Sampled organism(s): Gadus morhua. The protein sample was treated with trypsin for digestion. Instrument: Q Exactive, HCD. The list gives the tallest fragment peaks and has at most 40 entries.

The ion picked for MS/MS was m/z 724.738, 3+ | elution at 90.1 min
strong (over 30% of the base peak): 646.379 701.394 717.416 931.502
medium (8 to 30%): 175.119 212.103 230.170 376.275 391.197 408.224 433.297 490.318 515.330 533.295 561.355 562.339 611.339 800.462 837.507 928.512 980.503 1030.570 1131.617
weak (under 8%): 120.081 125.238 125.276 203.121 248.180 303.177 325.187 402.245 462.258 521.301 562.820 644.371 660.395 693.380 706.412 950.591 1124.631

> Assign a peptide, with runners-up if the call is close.
(+229.16)-MTAIAPNLTVMVGELVGAR [high]

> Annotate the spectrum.
175.119 = y1 | 212.103 = int PN | 230.170 = whole tag | 303.177 = y3 | 325.187 = int PNL | 402.245 = y4 | 462.258 = b2 | 515.330 = y5 | 533.295 = b3 | 644.371 = y6 | 646.379 = b4 | 701.394 = y7 | 717.416 = b5 | 800.462 = y8 | 928.512 = b7 | 931.502 = y9 | 1030.570 = y10 | 1124.631 = b9-H2O | 1131.617 = y11

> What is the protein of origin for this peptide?
Nop domain-containing protein (nop58, A0A8C5FD26), residues 257 to 275.

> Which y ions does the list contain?
y1, y3, y4, y5, y6, y7, y8, y9, y10 and y11.

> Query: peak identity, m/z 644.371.
The m/z 644.371 peak is y6, meaning the last 6 residues (ELVGAR), charge 1+.

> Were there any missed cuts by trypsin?
No, none.